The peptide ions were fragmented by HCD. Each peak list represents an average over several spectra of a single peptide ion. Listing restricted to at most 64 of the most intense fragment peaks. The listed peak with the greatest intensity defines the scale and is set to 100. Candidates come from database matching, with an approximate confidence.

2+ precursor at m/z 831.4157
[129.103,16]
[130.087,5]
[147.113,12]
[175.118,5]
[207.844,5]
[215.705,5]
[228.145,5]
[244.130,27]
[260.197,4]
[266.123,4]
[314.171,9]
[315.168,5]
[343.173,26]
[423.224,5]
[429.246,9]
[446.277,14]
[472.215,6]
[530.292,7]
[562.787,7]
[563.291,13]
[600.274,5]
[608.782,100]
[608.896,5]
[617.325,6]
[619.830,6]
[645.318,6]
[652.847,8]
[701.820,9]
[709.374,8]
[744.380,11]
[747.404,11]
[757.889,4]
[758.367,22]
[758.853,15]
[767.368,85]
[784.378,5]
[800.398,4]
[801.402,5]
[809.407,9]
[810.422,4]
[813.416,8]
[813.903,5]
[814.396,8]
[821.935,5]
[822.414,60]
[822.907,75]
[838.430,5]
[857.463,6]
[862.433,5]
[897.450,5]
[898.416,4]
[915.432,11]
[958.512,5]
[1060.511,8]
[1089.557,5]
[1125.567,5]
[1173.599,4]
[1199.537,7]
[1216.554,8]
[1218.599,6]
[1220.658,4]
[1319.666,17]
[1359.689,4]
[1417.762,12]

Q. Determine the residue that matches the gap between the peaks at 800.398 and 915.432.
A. The difference is 115.034, which corresponds to aspartate (D), residue mass 115.027.

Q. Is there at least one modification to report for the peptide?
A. No, nothing to report.

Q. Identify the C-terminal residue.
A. Residue: lysine (K).

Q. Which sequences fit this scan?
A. RADEATRDVSDWLK 0.99

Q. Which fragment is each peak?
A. 608.782 is b11(2+); 822.907 is precursor-NH3(2+); 822.414 is precursor-H2O(2+); 343.173 is b3; 758.367 is b13(2+); 1319.666 is y11; 129.103 is y1-H2O; 446.277 is y3; 147.113 is y1; 747.404 is y6; 915.432 is b8; 429.246 is y3-NH3; 701.820 is b12(2+); 1216.554 is b11; 1199.537 is b11-NH3; 472.215 is b4; 862.433 is y7; 228.145 is b2; 130.087 is y1-NH3; 600.274 is b11-NH3(2+); 800.398 is b7; 260.197 is y2; 1173.599 is y10-NH3